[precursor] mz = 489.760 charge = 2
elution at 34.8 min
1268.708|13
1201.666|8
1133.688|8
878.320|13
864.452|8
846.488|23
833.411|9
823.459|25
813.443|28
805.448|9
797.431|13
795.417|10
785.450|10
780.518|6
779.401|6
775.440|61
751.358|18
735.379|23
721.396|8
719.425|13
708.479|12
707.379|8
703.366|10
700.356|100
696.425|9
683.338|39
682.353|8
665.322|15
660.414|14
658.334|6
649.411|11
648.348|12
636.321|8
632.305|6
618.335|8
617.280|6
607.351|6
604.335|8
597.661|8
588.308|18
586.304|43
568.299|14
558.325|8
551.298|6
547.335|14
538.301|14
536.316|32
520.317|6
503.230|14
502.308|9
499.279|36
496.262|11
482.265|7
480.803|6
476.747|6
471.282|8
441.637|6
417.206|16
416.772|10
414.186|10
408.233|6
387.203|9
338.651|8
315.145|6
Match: KEAGLSNLF (confidence 0.99)
Elemental formula: C44H71N11O14 | Backbone bonds with an ion: 5 of 8 | Protein: Rho GTPase-activating protein 18 (ARHGAP18, Q8N392) | Location: 115-123 | Protein's organism: Homo sapiens | Precursor neutral mass: 977.505 Da | Residues the ladder does not order: K1-E2, A3-L5
Peak annotations:
700.356: b7
586.304: b6
683.338: b7-NH3
499.279: b5
813.443: b8
568.299: b6-H2O
795.417: b8-H2O
703.366: y7-H2O
785.450: a8
833.411: y8-NH3
471.282: a5
682.353: b7-H2O
721.396: y7
558.325: a6
482.265: b5-NH3

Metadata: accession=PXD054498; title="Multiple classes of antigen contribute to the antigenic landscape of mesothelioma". Source species: Homo sapiens. The peptides went into the measurement without being digested by a protease. The instrument was Bruker Daltonics timsTOF series.